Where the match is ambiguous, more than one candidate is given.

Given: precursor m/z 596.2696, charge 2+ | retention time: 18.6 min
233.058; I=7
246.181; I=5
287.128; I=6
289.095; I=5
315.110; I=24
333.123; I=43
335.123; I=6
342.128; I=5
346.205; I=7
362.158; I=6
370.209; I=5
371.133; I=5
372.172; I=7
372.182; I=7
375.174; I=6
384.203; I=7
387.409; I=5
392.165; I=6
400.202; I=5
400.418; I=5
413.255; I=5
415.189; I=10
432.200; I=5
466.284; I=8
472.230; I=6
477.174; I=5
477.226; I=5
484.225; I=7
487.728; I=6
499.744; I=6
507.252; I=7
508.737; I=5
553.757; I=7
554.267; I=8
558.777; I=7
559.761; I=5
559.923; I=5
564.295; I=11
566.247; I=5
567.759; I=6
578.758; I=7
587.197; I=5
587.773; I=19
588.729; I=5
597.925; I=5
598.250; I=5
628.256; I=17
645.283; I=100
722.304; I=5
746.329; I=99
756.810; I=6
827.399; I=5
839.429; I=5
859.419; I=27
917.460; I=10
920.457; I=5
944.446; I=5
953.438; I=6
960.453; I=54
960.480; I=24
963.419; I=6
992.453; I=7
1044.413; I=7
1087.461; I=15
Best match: C[Carbamidomethyl]ATITPDEQ[Deamidated]R, 80%
Matched peaks: {"y5": 645.283, "y6": 746.329, "y8": 960.453, "b3": 333.123, "y7": 859.419, "b3-H2O": 315.110, "y5-NH3": 628.256, "y3-H2O": 415.189, "y9-H2O^2+": 507.252, "internal PDE": 342.128}

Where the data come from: The sample analysed here came from Caulobacter vibrioides NA1000. Recorded for this sample: strain: NA1000; material: whole cells. Protease for the digest: trypsin. For these measurements the instrument was timsTOF Pro.